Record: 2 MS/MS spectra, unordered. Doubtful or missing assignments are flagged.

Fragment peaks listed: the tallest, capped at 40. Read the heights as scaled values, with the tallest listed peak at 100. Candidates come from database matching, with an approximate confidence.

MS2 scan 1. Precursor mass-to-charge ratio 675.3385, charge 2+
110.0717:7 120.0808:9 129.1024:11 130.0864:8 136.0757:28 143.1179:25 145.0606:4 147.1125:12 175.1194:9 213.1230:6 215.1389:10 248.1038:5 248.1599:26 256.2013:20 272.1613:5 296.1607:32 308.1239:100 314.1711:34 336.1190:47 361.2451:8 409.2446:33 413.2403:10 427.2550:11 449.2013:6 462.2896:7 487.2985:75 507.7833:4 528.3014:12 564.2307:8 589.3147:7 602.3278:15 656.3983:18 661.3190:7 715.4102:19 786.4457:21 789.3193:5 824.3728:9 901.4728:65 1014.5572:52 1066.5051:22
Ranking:
#1 D(+57.02)YIDALDPSKR, probability 0.60
#2 (+57.02)-DYIDALDPSKR, probability 0.30
Same sequence; the site is what is uncertain.
Fragment matches for the first candidate:
110.0717 7 n/a
120.0808 9 n/a
129.1024 11 n/a
130.0864 8 n/a
136.0757 28 Imm-Y
143.1179 25 n/a
145.0606 4 a1
147.1125 12 n/a
175.1194 9 y1
213.1230 6 n/a
215.1389 10 n/a
248.1038 5 n/a
248.1599 26 n/a
256.2013 20 n/a
272.1613 5 n/a
296.1607 32 n/a
308.1239 100 a2
314.1711 34 n/a
336.1190 47 b2
361.2451 8 n/a
409.2446 33 n/a
413.2403 10 int. IDAL
427.2550 11 n/a
449.2013 6 b3
462.2896 7 n/a
487.2985 75 y4
507.7833 4 y9++
528.3014 12 n/a
564.2307 8 b4
589.3147 7 y10++
602.3278 15 y5
656.3983 18 n/a
661.3190 7 n/a
715.4102 19 y6
786.4457 21 y7
789.3193 5 n/a
824.3728 9 n/a
901.4728 65 y8
1014.5572 52 y9
1066.5051 22 n/a

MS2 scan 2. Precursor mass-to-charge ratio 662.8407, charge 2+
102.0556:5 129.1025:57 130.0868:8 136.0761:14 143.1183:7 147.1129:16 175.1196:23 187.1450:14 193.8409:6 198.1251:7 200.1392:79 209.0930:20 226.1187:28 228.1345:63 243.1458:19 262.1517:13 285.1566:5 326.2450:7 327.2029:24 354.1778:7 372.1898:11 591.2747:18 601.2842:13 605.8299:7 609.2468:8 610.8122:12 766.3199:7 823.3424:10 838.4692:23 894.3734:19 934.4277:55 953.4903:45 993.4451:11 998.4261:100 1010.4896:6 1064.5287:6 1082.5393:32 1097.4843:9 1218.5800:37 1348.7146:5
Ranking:
#1 NKEN(+0.98)TYSLNIK, probability 0.99
Fragment matches:
102.0556 5 Imm-E
129.1025 57 y1-H2O
130.0868 8 y1-NH3
136.0761 14 Imm-Y
143.1183 7 n/a
147.1129 16 y1
175.1196 23 n/a
187.1450 14 n/a
193.8409 6 n/a
198.1251 7 n/a
200.1392 79 n/a
209.0930 20 n/a
226.1187 28 b2-NH3
228.1345 63 n/a
243.1458 19 b2
262.1517 13 n/a
285.1566 5 n/a
326.2450 7 n/a
327.2029 24 n/a
354.1778 7 b3-H2O
372.1898 11 b3
591.2747 18 n/a
601.2842 13 n/a
605.8299 7 n/a
609.2468 8 n/a
610.8122 12 n/a
766.3199 7 n/a
823.3424 10 n/a
838.4692 23 y7
894.3734 19 n/a
934.4277 55 b8-NH3
953.4903 45 y8
993.4451 11 n/a
998.4261 100 n/a
1010.4896 6 n/a
1064.5287 6 y9-H2O
1082.5393 32 y9
1097.4843 9 n/a
1218.5800 37 n/a
1348.7146 5 n/a

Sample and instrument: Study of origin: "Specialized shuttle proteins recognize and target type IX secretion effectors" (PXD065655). The sample analysed here came from Flavobacterium johnsoniae. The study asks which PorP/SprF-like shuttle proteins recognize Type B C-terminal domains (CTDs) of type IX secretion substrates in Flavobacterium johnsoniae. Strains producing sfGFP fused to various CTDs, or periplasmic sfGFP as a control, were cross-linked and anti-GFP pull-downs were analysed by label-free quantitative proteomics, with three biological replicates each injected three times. Digestion: trypsin. Mass spectrometer used: Q Exactive Plus. Multiply charged fragments may be listed at their singly charged m/z, since the data were charge-deconvoluted.